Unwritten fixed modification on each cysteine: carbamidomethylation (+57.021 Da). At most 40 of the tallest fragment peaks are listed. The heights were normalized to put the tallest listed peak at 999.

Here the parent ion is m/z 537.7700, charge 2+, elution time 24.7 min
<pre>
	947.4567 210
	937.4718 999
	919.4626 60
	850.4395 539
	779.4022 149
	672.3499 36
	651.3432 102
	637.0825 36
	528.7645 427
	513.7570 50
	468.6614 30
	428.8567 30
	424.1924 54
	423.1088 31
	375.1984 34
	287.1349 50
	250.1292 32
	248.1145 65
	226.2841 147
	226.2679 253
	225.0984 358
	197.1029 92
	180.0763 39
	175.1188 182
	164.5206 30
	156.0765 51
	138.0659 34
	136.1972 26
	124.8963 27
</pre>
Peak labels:
* 175.1188 = y1
* 197.1029 = a2
* 225.0984 = b2
* 287.1349 = y2-NH3
* 375.1984 = y3
* 424.1924 = b4
* 528.7645 = precursor-H2O++
* 651.3432 = y5
* 779.4022 = y6
* 850.4395 = y7
* 919.4626 = y8-H2O
* 937.4718 = y8
Top candidate: HSAQLYAER [99%]
Modifications: none | Chemical formula: C46H71N15O15 | Error: +0.0 ppm | Share of listed intensity explained: 73% | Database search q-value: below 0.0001 | Protein: 2-oxoglutarate dehydrogenase, mitochondrial (CHLRE_12g537200v5, A0A2K3D581) | Observed mass: 1073.525 Da | Order not fixed by the main ion series: L5-Y6, A7-E8

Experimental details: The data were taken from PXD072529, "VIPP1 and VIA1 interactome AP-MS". Species in the dataset: Synechocystis sp. PCC 6803 and Chlamydomonas reinhardtii. Experimental condition: extract: co-immunoprecipitation eluate, in-gel trypsin digest. The digestion used trypsin. The fragmentation method was HCD.